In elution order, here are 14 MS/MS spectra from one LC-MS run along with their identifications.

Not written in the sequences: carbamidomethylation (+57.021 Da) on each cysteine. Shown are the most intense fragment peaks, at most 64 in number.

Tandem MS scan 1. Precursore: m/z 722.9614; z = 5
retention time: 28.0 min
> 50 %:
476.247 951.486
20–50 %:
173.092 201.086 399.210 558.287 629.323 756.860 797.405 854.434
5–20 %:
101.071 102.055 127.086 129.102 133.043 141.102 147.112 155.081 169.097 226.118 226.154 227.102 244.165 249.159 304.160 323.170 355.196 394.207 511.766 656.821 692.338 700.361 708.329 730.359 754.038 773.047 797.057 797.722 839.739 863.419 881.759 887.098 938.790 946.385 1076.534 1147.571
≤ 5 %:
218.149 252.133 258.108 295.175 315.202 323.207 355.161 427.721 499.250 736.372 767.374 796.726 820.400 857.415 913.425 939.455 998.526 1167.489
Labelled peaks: {"y1": 147.112, "y2": 244.165, "y3": 315.202, "y6": 558.287, "y7": 629.323, "y8": 700.361, "y9": 797.405, "y9^2+": 399.210, "y10": 854.434, "y10^2+": 427.721, "y11": 951.486, "y11^2+": 476.247, "y12^2+": 511.766, "b2": 201.086, "b9": 913.425, "b13^2+": 656.821, "b14^2+": 692.338, "b15^2+": 756.860, "b22^3+": 754.038, "b23^3+": 797.057, "b24^3+": 839.739, "b25^3+": 863.419, "b26^3+": 887.098, "y1-H2O": 129.102, "y2-H2O": 226.154, "y13-NH3": 1076.534, "a2": 173.092, "int. PG-CO": 127.086, "int. AP-CO": 141.102, "int. PG": 155.081, "int. AP": 169.097, "int. APG": 226.118, "int. EP": 227.102, "int. PGP": 252.133, "int. EQ": 258.108, "int. APGP": 323.170, "int. PPK": 323.207, "int. PEQ": 355.161, "int. PEK": 355.196, "int. PGPAA": 394.207, "immonium Q": 101.071, "immonium E": 102.055}
Candidates: {"AEPEKTEGAAEAKAEPPKAPEQEQAAPGPAAGGEAPK as its M+1 isotope": 0.90}
Explained intensity: 83%
Backbone bonds with an ion: 18 of 36
Taxon: Homo sapiens

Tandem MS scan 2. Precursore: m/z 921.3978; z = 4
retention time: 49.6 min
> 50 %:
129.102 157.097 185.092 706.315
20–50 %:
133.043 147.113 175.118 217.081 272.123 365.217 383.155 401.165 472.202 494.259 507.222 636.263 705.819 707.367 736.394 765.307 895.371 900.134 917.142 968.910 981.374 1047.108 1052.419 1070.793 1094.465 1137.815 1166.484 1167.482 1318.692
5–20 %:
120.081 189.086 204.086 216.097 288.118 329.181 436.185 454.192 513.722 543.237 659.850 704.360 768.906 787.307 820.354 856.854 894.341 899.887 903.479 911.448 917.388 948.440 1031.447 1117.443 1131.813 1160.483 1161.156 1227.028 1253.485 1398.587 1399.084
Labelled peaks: {"y1": 147.113, "y3": 436.185, "y4": 507.222, "y5": 636.263, "y6": 765.307, "y6^2+": 383.155, "y7": 894.341, "y8": 981.374, "y9": 1052.419, "y11": 1253.485, "y17^2+": 968.910, "y24^2+": 1398.587, "y27^3+": 1047.108, "y28^3+": 1070.793, "y29^3+": 1094.465, "b2": 185.092, "b3": 272.123, "b4": 401.165, "b5": 472.202, "b6": 543.237, "b8": 787.307, "b11": 1117.443, "y1-H2O": 129.102, "b5-H2O": 454.192, "a2": 157.097, "int. SE-CO": 189.086, "int. SE": 217.081, "int. SEA": 288.118, "immonium C(cam)": 133.043, "y24^2+ M+1": 1399.084}
Candidates: {"SPSEAADEVCALEEKEPQKNESSNASEEEACEK as its M+1 isotope": 0.90}
Explained intensity: 56%
Backbone bonds with an ion: 18 of 32
Taxon: Homo sapiens

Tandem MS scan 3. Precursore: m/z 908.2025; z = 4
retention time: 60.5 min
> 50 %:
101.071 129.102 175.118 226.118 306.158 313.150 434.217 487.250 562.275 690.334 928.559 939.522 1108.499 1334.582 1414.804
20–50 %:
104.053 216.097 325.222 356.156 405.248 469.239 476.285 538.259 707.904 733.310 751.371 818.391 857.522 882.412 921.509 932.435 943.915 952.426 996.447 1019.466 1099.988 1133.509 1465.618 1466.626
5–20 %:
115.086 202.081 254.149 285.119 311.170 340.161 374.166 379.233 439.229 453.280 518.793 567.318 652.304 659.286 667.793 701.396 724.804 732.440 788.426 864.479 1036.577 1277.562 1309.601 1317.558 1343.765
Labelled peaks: {"y1": 175.118, "y2": 306.158, "y3": 434.217, "y4": 562.275, "y5": 690.334, "y6": 818.391, "y7": 932.435, "y8": 1019.466, "y9": 1133.509, "y11": 1277.562, "y12": 1334.582, "y12^2+": 667.793, "y13": 1465.618, "y13^2+": 733.310, "y18^2+": 952.426, "y21^2+": 1108.499, "b5": 487.250, "b9": 939.522, "b10": 1036.577, "b10^2+": 518.793, "b11^2+": 567.318, "b13": 1343.765, "b14": 1414.804, "b14^2+": 707.904, "y12-NH3": 1317.558, "y12-NH3^2+": 659.286, "y13-NH3^2+": 724.804, "y18-NH3^2+": 943.915, "y21-NH3^2+": 1099.988, "b3-H2O": 311.170, "b5-H2O": 469.239, "b9-H2O": 921.509, "int. SN": 202.081, "int. SQ": 216.097, "int. QP": 226.118, "int. PQS": 313.150, "int. PVK": 325.222, "int. PQGG": 340.161, "int. SQSA": 374.166, "int. PPLA": 379.233, "int. PPPL": 405.248, "int. PQGGV": 439.229, "int. PVKQ": 453.280, "int. PPPLA": 476.285, "int. PQSPQ": 538.259, "immonium Q": 101.071, "immonium M": 104.053, "y13 M+1": 1466.626}
Candidates: {"ISQSAPVKQPPPLAPQSPQGGVMGGSNSNQQQQMR": 0.99}
Explained intensity: 82%
Backbone bonds with an ion: 19 of 34
Taxon: Homo sapiens

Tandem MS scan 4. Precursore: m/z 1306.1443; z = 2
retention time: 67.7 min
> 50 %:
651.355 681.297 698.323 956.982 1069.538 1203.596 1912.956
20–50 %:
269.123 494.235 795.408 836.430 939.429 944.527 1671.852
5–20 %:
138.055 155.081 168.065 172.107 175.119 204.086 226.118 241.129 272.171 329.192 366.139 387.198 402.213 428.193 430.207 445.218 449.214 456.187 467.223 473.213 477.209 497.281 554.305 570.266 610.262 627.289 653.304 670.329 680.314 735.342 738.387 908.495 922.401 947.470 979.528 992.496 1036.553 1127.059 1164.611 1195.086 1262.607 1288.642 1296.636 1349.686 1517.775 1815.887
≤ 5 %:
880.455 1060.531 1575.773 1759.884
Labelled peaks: {"y1": 175.119, "y2": 272.171, "y3": 329.192, "y5": 497.281, "y6": 554.305, "y7": 651.355, "y8": 738.387, "y9": 795.408, "y10": 908.495, "y11": 979.528, "y12": 1036.553, "y13": 1164.611, "y15": 1349.686, "y17": 1517.775, "y19": 1671.852, "y19^2+": 836.430, "y22": 1912.956, "y22^2+": 956.982, "y23^2+": 992.496, "y25^2+": 1069.538, "y28^2+": 1203.596, "b5": 473.213, "b6": 570.266, "b7": 627.289, "b8": 698.323, "b11": 939.429, "b21": 1815.887, "y25-H2O^2+": 1060.531, "y28-NH3^2+": 1195.086, "b5-NH3": 456.187, "b7-NH3": 610.262, "b8-H2O": 680.314, "b8-NH3": 681.297, "b11-NH3": 922.401, "a5": 445.218, "a8": 670.329, "p-H2O^2+": 1296.636, "int. PG": 155.081, "int. PGA": 226.118, "int. PGN": 269.123, "int. PGAPGS": 467.223, "int. PGNPGA": 494.235}
Candidates: {"GFPGNPGAPGSPGPAGQQGAIGSPGPAGPR as its M+1 isotope": 0.90}
Explained intensity: 83%
Backbone bonds with an ion: 20 of 29
Taxon: Homo sapiens

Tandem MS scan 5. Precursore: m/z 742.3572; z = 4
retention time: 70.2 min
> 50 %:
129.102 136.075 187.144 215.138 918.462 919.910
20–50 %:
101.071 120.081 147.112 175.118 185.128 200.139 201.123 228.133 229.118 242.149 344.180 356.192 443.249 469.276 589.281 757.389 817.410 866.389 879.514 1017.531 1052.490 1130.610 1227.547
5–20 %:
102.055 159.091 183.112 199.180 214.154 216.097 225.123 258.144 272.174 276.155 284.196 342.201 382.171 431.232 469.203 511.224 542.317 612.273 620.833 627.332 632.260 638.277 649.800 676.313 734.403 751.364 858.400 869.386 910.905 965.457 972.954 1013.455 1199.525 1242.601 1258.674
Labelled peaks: {"y1": 147.112, "y2": 276.155, "y5": 589.281, "y6": 676.313, "y10": 1227.547, "y16^2+": 869.386, "y17^2+": 919.910, "b2": 215.138, "b3": 344.180, "b4": 443.249, "b5": 542.317, "b19^2+": 918.462, "y1-H2O": 129.102, "y2-H2O": 258.144, "y17-H2O^2+": 910.905, "a2": 187.144, "int. GSA": 216.097, "int. LEV": 342.201, "immonium Q": 101.071, "immonium E": 102.055, "immonium Y": 136.075}
Candidates: {"TLEVVSPSQSVTGSAGHTPYYQSPTDEK as its M+1 isotope": 0.90}
Explained intensity: 44%
Backbone bonds with an ion: 12 of 27
Taxon: Homo sapiens

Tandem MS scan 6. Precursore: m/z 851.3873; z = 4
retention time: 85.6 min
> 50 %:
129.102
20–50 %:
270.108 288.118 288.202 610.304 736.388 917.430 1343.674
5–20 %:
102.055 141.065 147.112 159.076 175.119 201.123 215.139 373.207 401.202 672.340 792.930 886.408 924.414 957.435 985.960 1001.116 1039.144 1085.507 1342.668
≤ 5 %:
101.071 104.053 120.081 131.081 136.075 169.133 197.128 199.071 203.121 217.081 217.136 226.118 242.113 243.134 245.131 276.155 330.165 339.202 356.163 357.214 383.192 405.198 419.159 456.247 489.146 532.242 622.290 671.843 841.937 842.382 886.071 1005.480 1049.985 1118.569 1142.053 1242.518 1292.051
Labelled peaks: {"y1": 175.119, "y2": 288.202, "y9^2+": 610.304, "y15^2+": 917.430, "y16^2+": 985.960, "y17^2+": 1049.985, "y18^2+": 1085.507, "y19^2+": 1142.053, "y22^3+": 886.071, "y23^3+": 924.414, "y24^3+": 957.435, "y25^3+": 1001.116, "b2": 159.076, "b3": 288.118, "b4": 401.202, "b5": 532.242, "b2-H2O": 141.065, "b3-H2O": 270.108, "b4-H2O": 383.192, "a2": 131.081, "a4": 373.207, "int. SE-H2O": 199.071, "int. EI-CO": 215.139, "int. SE": 217.081, "int. IM-CO": 217.136, "int. EI": 243.134, "int. IM": 245.131, "int. SEI": 330.165, "int. DDEE": 489.146, "immonium Q": 101.071, "immonium E": 102.055, "immonium M": 104.053, "y22^3+ M+1": 886.408}
Candidates: {"ASEIMVDDEELAQHPATTEDIRVCCQDIR as its M+1 isotope": 0.90}
Explained intensity: 51%
Backbone bonds with an ion: 14 of 28
Taxon: Homo sapiens

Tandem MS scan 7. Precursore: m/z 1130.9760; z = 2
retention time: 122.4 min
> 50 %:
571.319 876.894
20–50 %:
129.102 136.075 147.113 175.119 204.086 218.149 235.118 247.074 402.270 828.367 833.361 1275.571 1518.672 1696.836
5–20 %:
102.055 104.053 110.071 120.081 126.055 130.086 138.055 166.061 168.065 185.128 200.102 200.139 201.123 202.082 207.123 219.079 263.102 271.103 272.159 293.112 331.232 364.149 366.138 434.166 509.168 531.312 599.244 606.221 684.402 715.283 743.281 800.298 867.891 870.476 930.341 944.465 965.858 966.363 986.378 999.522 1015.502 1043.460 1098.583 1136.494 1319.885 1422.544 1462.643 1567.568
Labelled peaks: {"y1": 147.113, "y2": 218.149, "y3": 331.232, "y4": 402.270, "y5": 531.312, "y8": 944.465, "y11": 1275.571, "y13": 1518.672, "y14^2+": 828.367, "y15^2+": 876.894, "b2": 247.074, "b4": 509.168, "b5": 606.221, "b6": 743.281, "b7": 800.298, "b8": 986.378, "b13": 1567.568, "b15^2+": 930.341, "b16^2+": 965.858, "y1-H2O": 129.102, "y1-NH3": 130.086, "y2-H2O": 200.139, "y2-NH3": 201.123, "y15-H2O^2+": 867.891, "a2": 219.079, "a6": 715.283, "int. AL": 185.128, "int. PH-CO": 207.123, "int. PH": 235.118, "int. FD": 263.102, "int. YE": 293.112, "int. YEA": 364.149, "immonium E": 102.055, "immonium M": 104.053, "immonium H": 110.071, "immonium F": 120.081, "immonium Y": 136.075, "b16^2+ M+1": 966.363}
Candidates: {"DMFDPHGWSEDSYYEALAK": 0.99}
Explained intensity: 63%
Backbone bonds with an ion: 13 of 18
Taxon: Homo sapiens

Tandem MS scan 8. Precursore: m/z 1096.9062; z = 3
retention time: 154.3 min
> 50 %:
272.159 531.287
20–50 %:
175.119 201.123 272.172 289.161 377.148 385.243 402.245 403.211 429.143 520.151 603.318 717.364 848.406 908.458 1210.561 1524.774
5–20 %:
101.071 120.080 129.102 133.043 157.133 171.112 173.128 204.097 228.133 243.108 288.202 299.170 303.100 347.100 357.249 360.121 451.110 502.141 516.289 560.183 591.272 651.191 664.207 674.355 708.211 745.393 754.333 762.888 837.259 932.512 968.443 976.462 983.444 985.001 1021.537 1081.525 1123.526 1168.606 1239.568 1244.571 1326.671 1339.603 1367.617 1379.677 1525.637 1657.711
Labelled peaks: {"y1": 175.119, "y5": 516.289, "y6": 603.318, "y7": 674.355, "y8": 745.393, "y9": 908.458, "y10": 1021.537, "y11": 1168.606, "y13": 1326.671, "y15": 1524.774, "y15^2+": 762.888, "b2": 201.123, "b3": 272.159, "b4": 385.243, "a2": 173.128, "a4": 357.249, "int. GNA": 243.108, "int. ALN": 299.170, "immonium Q": 101.071, "immonium F": 120.080}
Candidates: {"TVAIPSGENQINQIALNPTGTFLYAASGNAVR as its M+1 isotope": 0.85}
Explained intensity: 40%
Backbone bonds with an ion: 13 of 31
Taxon: Homo sapiens

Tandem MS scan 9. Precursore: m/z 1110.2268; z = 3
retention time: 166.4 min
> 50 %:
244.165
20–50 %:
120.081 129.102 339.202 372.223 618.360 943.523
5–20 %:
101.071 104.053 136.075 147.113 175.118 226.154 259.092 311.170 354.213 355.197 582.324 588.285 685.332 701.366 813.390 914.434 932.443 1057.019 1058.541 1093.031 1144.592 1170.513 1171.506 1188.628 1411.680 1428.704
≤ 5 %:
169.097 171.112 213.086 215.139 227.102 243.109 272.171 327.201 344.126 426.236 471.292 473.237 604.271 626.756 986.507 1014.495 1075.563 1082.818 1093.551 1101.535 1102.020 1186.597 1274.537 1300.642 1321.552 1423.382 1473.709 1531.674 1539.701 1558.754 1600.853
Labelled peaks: {"y1": 147.113, "y2": 244.165, "y3": 372.223, "y4": 471.292, "y5": 618.360, "y8": 943.523, "y9": 1058.541, "y10": 1186.597, "y11": 1300.642, "y12": 1428.704, "y18^2+": 1057.019, "b2": 171.112, "b10": 932.443, "b12": 1144.592, "y1-H2O": 129.102, "y2-H2O": 226.154, "y3-H2O": 354.213, "y3-NH3": 355.197, "y12-NH3": 1411.680, "b4-H2O": 311.170, "b7-H2O": 582.324, "b10-H2O": 914.434, "b11-NH3": 1014.495, "int. AP": 169.097, "int. DP": 213.086, "int. PE": 227.102, "int. QN": 243.109, "int. PLQ": 339.202, "int. PLQS": 426.236, "int. PEVF": 473.237, "int. PLQSMQ": 685.332, "immonium Q": 101.071, "immonium M": 104.053, "immonium F": 120.081}
Candidates: {"VAASASLSNMVLAPLQSMQQNQDPEVFVQPK as its M+1 isotope": 0.85}
Explained intensity: 72%
Backbone bonds with an ion: 14 of 30
Taxon: Homo sapiens

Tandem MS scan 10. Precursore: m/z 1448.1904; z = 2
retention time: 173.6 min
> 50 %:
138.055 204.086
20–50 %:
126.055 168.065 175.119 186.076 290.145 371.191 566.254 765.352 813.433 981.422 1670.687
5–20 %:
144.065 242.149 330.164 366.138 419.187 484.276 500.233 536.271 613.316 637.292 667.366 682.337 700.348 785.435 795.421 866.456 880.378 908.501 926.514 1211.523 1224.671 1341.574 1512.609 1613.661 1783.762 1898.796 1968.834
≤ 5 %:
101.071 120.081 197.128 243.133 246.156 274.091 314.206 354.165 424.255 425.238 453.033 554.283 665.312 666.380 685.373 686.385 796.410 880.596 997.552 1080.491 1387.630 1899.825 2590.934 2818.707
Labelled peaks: {"y1": 175.119, "y2": 290.145, "y3": 419.187, "y4": 566.254, "y5": 637.292, "y6": 765.352, "y7": 880.378, "y8": 981.422, "y9": 1080.491, "y10": 1211.523, "y13": 1512.609, "y14": 1613.661, "y15": 1670.687, "y16": 1783.762, "y18": 1968.834, "b2": 242.149, "b3": 371.191, "b4": 484.276, "b5": 613.316, "b6": 700.348, "b7": 813.433, "b8": 926.514, "b9": 997.552, "b11": 1224.671, "b3-NH3": 354.165, "b6-H2O": 682.337, "b7-H2O": 795.421, "b7-NH3": 796.410, "b8-H2O": 908.501, "a7": 785.435, "int. EL": 243.133, "int. SLI": 314.206, "int. LES": 330.164, "int. QELE": 500.233, "immonium Q": 101.071, "immonium F": 120.081}
Candidates: {"LQELESLIANLGTGDEMVTDQAFEDR as its M+1 isotope": 0.90}
Explained intensity: 53%
Backbone bonds with an ion: 22 of 25
Taxon: Homo sapiens

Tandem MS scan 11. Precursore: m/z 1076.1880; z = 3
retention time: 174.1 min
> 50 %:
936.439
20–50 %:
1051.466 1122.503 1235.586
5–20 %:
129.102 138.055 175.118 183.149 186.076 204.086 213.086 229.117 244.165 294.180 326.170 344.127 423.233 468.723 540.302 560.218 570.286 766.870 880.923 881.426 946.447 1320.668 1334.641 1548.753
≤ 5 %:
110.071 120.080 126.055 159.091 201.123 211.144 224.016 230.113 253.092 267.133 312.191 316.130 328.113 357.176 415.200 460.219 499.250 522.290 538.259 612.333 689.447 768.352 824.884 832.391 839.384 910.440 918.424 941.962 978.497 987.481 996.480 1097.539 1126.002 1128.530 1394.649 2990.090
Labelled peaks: {"y1": 175.118, "y3": 423.233, "y4": 538.259, "y6": 768.352, "y7": 839.384, "y8": 936.439, "y8^2+": 468.723, "y9": 1051.466, "y10": 1122.503, "y11": 1235.586, "b2": 229.117, "b3": 326.170, "b5": 540.302, "b14": 1548.753, "b16^2+": 880.923, "b17^2+": 946.447, "y8-H2O": 918.424, "b5-H2O": 522.290, "a2": 201.123, "int. PL-CO": 183.149, "int. PL": 211.144, "int. DP": 213.086, "int. PLT-H2O": 294.180, "int. PLT": 312.191, "int. DPD": 328.113, "int. PDM": 344.127, "immonium H": 110.071, "immonium F": 120.080, "b16^2+ M+1": 881.426}
Candidates: {"IDPLTLDGLHMLNDPDMVLADPATEDTFR as its M+1 isotope": 0.90}
Explained intensity: 71%
Backbone bonds with an ion: 15 of 28
Taxon: Homo sapiens

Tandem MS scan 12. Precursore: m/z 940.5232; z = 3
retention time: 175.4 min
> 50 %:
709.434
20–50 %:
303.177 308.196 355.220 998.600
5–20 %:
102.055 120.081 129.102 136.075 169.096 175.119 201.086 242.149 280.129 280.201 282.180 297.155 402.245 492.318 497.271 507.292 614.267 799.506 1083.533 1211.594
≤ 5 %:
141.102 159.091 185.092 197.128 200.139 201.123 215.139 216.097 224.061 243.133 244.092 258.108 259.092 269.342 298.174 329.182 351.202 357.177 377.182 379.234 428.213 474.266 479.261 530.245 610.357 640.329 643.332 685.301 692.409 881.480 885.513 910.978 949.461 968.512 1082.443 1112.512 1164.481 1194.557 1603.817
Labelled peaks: {"y1": 175.119, "y2": 303.177, "y3": 402.245, "y6": 709.434, "y6^2+": 355.220, "y8": 881.480, "y9": 968.512, "y10": 1083.533, "y11": 1211.594, "y17^2+": 910.978, "b3": 297.155, "b5": 507.292, "b9": 885.513, "b10": 998.600, "y6-NH3": 692.409, "b3-NH3": 280.129, "b4-NH3": 377.182, "int. AP-CO": 141.102, "int. AP": 169.096, "int. LS": 201.123, "int. SQ": 216.097, "int. QL": 242.149, "int. QD": 244.092, "int. PAL": 282.180, "int. PPL": 308.196, "int. LSQ": 329.182, "int. LQD": 357.177, "int. APPL": 379.234, "int. PPALI": 492.318, "int. PALSQ": 497.271, "int. PALSQL": 610.357}
Candidates: {"QAPPLPPALIPALSQLQDSGDPPLVQR as its M+1 isotope": 0.90}
Explained intensity: 70%
Backbone bonds with an ion: 12 of 26
Taxon: Homo sapiens

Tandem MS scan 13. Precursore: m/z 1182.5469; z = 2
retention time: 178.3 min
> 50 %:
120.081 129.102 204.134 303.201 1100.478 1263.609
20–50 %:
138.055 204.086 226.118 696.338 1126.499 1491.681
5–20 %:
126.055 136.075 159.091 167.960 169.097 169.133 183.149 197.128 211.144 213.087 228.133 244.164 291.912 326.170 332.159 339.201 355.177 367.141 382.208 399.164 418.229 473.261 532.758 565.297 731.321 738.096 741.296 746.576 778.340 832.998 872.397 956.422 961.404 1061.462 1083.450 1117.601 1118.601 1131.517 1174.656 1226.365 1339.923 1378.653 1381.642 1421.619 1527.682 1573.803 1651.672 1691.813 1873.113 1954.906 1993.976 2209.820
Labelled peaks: {"y2": 204.134, "y3": 303.201, "y4": 418.229, "y5": 565.297, "y6": 696.338, "y8": 956.422, "y11": 1263.609, "y13": 1491.681, "y15": 1691.813, "b2": 211.144, "b3": 326.170, "b7": 872.397, "b9": 1100.478, "y1-H2O": 129.102, "b6-H2O": 741.296, "b9-NH3": 1083.450, "a2": 183.149, "int. PD": 213.087, "int. LN": 228.133, "int. PDW": 399.164, "immonium F": 120.081, "immonium W": 159.091}
Candidates: {"IPDWCSLNNPPLEMMFDVGK as its M+1 isotope": 0.90}
Explained intensity: 51%
Backbone bonds with an ion: 11 of 19
Taxon: Homo sapiens

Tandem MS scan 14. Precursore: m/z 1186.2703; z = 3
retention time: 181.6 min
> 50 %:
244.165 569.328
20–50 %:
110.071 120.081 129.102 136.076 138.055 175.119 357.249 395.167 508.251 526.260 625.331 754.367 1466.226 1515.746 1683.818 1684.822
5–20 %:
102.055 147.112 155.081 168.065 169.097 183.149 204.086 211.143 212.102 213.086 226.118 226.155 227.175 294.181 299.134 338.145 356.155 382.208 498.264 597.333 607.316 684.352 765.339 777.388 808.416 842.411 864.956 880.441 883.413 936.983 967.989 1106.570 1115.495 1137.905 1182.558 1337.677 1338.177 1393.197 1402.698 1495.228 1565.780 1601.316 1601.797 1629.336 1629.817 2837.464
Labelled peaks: {"y1": 147.112, "y2": 244.165, "y3": 357.249, "y5": 569.328, "y6": 684.352, "y16": 1683.818, "y16^2+": 842.411, "y27^2+": 1466.226, "y31^2+": 1629.336, "y33^3+": 1137.905, "b4": 299.134, "b5": 356.155, "b7": 526.260, "b8": 625.331, "b9": 754.367, "b10": 883.413, "b13": 1182.558, "b18^2+": 880.441, "b19^2+": 936.983, "b22^2+": 1106.570, "y1-H2O": 129.102, "y2-H2O": 226.155, "y26-NH3^2+": 1393.197, "b5-H2O": 338.145, "b6-H2O": 395.167, "b7-H2O": 508.251, "b8-H2O": 607.316, "a7": 498.264, "a8": 597.333, "int. GP": 155.081, "int. LP-CO": 183.149, "int. LP": 211.143, "int. GPG": 212.102, "int. DP": 213.086, "int. LI": 227.175, "int. PGGGL": 382.208, "immonium E": 102.055, "immonium H": 110.071, "immonium F": 120.081, "y16 M+1": 1684.822}
Candidates: {"SGPGGGLVEEGELIEVVHLPLEGAQAFADDPDIPK as its M+1 isotope": 0.90}
Explained intensity: 74%
Backbone bonds with an ion: 16 of 34
Taxon: Homo sapiens

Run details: Taxon: Homo sapiens. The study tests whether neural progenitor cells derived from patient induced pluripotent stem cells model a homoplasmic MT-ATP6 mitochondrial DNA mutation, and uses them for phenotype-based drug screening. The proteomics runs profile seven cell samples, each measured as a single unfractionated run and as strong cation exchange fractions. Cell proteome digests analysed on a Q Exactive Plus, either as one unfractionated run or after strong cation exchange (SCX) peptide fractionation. Recorded for this sample: method: strong cation exchange fractionation; extract: strong cation exchange peptide fraction; fraction: SCX fraction 4. Enzyme: trypsin. Precursor fragmentation: HCD.